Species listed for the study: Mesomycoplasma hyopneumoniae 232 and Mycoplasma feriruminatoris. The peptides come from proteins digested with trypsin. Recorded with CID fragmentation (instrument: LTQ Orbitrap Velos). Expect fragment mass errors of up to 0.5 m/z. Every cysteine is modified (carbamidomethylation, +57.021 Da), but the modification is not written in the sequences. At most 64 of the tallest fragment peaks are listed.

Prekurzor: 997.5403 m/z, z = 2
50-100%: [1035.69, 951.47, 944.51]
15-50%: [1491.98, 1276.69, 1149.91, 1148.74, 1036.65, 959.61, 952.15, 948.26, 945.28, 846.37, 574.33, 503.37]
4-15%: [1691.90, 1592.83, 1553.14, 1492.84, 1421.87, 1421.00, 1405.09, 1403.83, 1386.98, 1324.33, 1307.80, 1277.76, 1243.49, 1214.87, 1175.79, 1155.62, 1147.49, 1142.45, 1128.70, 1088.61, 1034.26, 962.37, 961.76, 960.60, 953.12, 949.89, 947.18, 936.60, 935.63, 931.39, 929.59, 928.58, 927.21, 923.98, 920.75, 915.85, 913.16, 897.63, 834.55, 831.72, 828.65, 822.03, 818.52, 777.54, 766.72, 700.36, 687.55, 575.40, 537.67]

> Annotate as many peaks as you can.
m/z 574.33: y5
m/z 687.55: y6 +I
m/z 834.55: y7 +F
m/z 1035.69: y9 +SN
m/z 1148.74: y10 +I
m/z 1276.69: y11 +Q
m/z 846.37: b7
m/z 959.61: b8 +I
m/z 1307.80: b11 +SNF
m/z 1592.83: b14 +IAT
m/z 1691.90: b15 +V
m/z 700.36: b6-18
m/z 828.65: b7-18
m/z 1403.83: b12-17
m/z 818.52: a7
m/z 503.37: b4 or y4
m/z 1491.98: y13 or b13
m/z 575.40: y5 13C
m/z 960.60: b8 13C
m/z 1036.65: y9 13C
m/z 1149.91: y10 13C
m/z 1277.76: y11 13C

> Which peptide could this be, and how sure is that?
{"FEILSQQISNFIATVQR": "very strong, 99%"}

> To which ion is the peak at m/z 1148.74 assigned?
The signal at m/z 1148.74 corresponds to y10, namely the last 10 residues (ISNFIATVQR), charge 1+.

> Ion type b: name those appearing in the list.
b7, b8, b11, b14 and b15.